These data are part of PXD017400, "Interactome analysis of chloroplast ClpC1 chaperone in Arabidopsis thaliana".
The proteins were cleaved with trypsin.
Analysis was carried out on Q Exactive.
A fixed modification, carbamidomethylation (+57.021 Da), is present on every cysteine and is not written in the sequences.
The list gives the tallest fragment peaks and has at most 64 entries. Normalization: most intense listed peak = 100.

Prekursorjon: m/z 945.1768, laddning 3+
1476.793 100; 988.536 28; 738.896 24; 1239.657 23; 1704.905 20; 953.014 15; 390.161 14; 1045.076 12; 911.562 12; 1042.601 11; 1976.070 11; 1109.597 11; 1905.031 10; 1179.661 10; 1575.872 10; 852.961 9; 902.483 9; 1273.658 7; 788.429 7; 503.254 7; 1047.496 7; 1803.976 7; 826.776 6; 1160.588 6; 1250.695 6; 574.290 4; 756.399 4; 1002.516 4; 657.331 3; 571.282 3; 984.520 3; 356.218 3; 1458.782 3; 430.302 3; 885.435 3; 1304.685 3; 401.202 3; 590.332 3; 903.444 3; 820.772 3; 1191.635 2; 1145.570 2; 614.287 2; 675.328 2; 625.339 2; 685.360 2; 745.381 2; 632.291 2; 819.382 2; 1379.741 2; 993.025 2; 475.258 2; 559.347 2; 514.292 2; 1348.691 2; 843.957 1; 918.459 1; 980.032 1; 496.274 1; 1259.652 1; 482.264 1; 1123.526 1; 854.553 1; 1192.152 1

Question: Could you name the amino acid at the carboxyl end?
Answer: It is lysine (K).

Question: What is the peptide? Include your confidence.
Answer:
1. LLEPYEIATVEVPEAHMGPVVELLGK (0.99)

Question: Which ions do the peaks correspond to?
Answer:
1476.793  y14
988.536  y19++
738.896  y14++
1239.657  y23++
1704.905  y16
953.014  y18++
1045.076  y20++
911.562  y9
1042.601  y10
1976.070  y19
1109.597  y21++
1905.031  y18
1179.661  y11
1575.872  y15
852.961  y16++
902.483  y17++
788.429  y15++
503.254  internal LEPY
1803.976  y17
826.776  y23+++
1250.695  y12
574.290  internal PYEIA
356.218  b3
1458.782  y14-H2O
430.302  y4
401.202  internal ATVE
590.332  y11++
745.381  b6
1379.741  y13
559.347  y5
843.957  y16-H2O++
980.032  y19-NH3++